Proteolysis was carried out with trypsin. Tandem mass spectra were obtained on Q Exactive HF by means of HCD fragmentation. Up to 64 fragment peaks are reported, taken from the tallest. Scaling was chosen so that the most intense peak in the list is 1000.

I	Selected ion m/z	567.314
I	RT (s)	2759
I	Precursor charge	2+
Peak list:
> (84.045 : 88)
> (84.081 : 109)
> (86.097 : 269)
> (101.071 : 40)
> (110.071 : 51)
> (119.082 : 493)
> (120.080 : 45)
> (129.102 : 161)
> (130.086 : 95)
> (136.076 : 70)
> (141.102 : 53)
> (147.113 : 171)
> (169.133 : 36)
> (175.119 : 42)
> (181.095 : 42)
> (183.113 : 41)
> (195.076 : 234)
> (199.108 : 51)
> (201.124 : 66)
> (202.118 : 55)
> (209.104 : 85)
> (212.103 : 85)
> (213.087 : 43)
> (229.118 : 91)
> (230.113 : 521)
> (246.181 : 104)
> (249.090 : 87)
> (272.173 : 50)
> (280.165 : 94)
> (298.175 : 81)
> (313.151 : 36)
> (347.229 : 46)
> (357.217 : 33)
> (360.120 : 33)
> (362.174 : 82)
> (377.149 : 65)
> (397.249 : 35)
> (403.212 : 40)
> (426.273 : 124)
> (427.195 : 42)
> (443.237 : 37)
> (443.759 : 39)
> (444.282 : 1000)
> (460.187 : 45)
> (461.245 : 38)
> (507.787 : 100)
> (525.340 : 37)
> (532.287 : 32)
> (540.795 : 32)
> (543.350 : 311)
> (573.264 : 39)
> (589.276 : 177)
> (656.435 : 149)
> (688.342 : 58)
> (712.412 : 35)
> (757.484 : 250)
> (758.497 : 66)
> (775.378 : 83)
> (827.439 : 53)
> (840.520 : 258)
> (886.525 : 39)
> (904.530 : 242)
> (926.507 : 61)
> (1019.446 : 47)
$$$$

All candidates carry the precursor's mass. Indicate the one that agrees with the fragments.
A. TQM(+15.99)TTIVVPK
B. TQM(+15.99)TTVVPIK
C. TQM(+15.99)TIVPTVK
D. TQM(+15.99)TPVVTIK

Best fit: C

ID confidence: very strong, 99%
Fragment matches: 84.045 is Imm-Q-NH3, 84.081 is Imm-K-NH3, 86.097 is Imm-L/I, 101.071 is Imm-Q, 129.102 is y1-H2O, 130.086 is y1-NH3, 147.113 is y1, 183.113 is int. TV-H2O, 199.108 is int. PT, 201.124 is int. TV, 202.118 is a2, 212.103 is b2-H2O, 213.087 is b2-NH3, 230.113 is b2, 246.181 is y2, 249.090 is int. M(+15.99)T, 280.165 is int. VPT-H2O, 298.175 is int. VPT, 313.151 is b3-CH4SO, 347.229 is y3, 360.120 is b3-NH3, 362.174 is int. M(+15.99)TI, 377.149 is b3, 426.273 is y4-H2O, 443.759 is y8-H2O^2, 444.282 is y4, 460.187 is b4-H2O, 461.245 is int. M(+15.99)TIV, 507.787 is y9-H2O^2, 525.340 is y5-H2O, 543.350 is y5, 573.264 is b5-H2O, 656.435 is y6, 757.484 is y7, 840.520 is y8-CH4SO
Apparently also in the isolation window: LDESVGEMPR (2+, m/z 566.77): 175.119 is y1, 229.118 is b2, 272.173 is y2, 403.212 is y3, 589.276 is y5, 688.342 is y6, 775.378 is y7, 1019.446 is y9